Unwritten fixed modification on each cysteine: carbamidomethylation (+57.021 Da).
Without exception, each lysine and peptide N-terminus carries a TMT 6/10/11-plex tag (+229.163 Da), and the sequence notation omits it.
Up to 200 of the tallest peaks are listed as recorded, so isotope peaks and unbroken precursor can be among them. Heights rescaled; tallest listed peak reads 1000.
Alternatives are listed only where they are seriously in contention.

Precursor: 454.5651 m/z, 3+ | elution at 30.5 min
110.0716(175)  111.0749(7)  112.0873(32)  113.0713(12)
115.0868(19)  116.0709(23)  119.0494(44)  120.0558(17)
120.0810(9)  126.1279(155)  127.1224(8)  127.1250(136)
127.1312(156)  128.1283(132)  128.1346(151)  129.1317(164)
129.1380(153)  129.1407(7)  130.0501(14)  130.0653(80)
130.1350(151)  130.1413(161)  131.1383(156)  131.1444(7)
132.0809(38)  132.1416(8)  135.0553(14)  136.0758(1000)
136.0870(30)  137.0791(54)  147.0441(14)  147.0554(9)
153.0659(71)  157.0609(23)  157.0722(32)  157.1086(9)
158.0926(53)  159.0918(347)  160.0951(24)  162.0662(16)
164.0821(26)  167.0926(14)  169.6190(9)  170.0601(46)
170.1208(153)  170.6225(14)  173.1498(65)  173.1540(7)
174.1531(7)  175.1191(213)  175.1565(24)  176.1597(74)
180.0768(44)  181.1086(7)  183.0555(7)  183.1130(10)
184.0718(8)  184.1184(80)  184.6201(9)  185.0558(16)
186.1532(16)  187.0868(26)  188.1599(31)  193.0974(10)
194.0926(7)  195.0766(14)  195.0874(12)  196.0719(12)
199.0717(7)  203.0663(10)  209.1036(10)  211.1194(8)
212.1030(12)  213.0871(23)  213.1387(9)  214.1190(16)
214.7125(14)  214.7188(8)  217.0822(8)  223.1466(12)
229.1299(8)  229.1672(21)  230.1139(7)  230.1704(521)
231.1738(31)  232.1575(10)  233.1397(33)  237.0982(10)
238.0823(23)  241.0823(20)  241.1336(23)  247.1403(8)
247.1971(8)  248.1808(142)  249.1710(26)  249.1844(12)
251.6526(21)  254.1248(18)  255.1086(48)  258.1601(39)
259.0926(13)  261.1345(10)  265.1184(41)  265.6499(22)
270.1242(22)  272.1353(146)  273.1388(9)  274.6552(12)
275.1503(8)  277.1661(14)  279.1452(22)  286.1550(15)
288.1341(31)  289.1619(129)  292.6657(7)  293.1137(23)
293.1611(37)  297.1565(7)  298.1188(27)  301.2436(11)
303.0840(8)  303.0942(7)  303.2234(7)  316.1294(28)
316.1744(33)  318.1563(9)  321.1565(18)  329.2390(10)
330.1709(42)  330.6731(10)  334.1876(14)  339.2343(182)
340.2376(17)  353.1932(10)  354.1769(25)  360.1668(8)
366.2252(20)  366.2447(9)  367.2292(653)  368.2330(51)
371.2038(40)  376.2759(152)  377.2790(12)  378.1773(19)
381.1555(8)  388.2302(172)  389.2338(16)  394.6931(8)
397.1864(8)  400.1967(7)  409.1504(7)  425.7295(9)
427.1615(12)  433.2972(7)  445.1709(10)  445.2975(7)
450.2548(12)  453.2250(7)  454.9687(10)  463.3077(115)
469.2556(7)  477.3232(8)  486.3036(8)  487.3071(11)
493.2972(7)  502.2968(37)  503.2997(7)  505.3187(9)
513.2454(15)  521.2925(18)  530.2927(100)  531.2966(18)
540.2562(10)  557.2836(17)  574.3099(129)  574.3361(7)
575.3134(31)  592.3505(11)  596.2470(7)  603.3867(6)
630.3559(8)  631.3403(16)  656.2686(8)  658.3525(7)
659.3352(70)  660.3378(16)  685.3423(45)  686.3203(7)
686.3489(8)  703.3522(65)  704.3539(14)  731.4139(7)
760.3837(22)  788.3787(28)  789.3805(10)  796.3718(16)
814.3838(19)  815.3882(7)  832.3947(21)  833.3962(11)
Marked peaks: y1 175.1191 | y2 289.1619 | y3 388.2302 | y4 574.3099 | y5 703.3522 | y6 832.3947 | b1 367.2292 | b1 2+ 184.1184 | b2 530.2927 | b2 2+ 265.6499 | b3 659.3352 | b3 2+ 330.1709 | b4 788.3787 | b4 2+ 394.6931 | y1-H2O 157.1086 | y1-NH3 158.0926 | y2-NH3 272.1353 | y3-NH3 371.2038 | y4-NH3 557.2836 | y4-NH3 2+ 279.1452 | y5-H2O 685.3423 | y5-NH3 686.3203 | y6-H2O 814.3838 | a1 339.2343 | a2 502.2968 | a3 631.3403 | a4 760.3837 | int(VN) 214.1190 | int(EE-H2O) 241.0823 | int(WV-CO) 258.1601 | int(EE) 259.0926 | int(YE-CO) 265.1184 | int(WV) 286.1550 | int(EW-CO) 288.1341 | int(YE) 293.1137 | int(EW-H2O) 298.1188 | int(EW) 316.1294 | int(WVN) 400.1967 | int(EEW-H2O) 427.1615 | int(EEW) 445.1709 | imm. H 110.0716 | imm. R-NH3 112.0873 | imm. Y 136.0758 | imm. W 159.0918 | whole tag 230.1704 | tag reporter 126.1279 | tag reporter 127.1224 | tag reporter 127.1250 | tag reporter 127.1312 | tag reporter 128.1283 | tag reporter 128.1346 | tag reporter 129.1317 | tag reporter 129.1380 | tag reporter 129.1407 | tag reporter 130.1350 | tag reporter 130.1413 | tag reporter 131.1383 | tag reporter 131.1444 | imm. H iso1 111.0749 | tag reporter iso1 132.1416 | imm. Y iso1 137.0791 | imm. W iso1 160.0951 | b1 2+ iso1 184.6201 | whole tag iso1 231.1738 | y2-NH3 iso1 273.1388 | b3 2+ iso1 330.6731 | a1 iso1 340.2376 | b1 iso1 368.2330 | y3 iso1 389.2338 | a2 iso1 503.2997 | b2 iso1 531.2966 | y4 iso1 575.3134 | b3 iso1 660.3378 | y5-H2O iso1 686.3489 | y5 iso1 704.3539 | b4 iso1 789.3805 | y6-H2O iso1 815.3882 | y6 iso1 833.3962
Candidate: HYEEWVNR
Posterior probability: 99%
Modifications: only the fixed ones; Elemental formula: C59[13C]4H89N16[15N]O17; Theoretical neutral mass: 1360.6727 Da; Share of listed intensity explained: 72%; Bond coverage: 7 of 7; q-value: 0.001; Neutral mass: 1360.673 Da; Stretches of unproven order: none

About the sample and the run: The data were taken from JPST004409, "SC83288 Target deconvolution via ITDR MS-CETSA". Organism: Plasmodium falciparum. The sample: run type: fraction series; material: live cells; treatment: SC83288 dose series and vehicle (DMSO); thermal challenge temperature: 37 °C; TMT channels: 10-point SC83288 concentration range and DMSO; fraction: 8. Peptides were generated by digestion with trypsin. Recorded with HCD fragmentation (instrument: Q Exactive).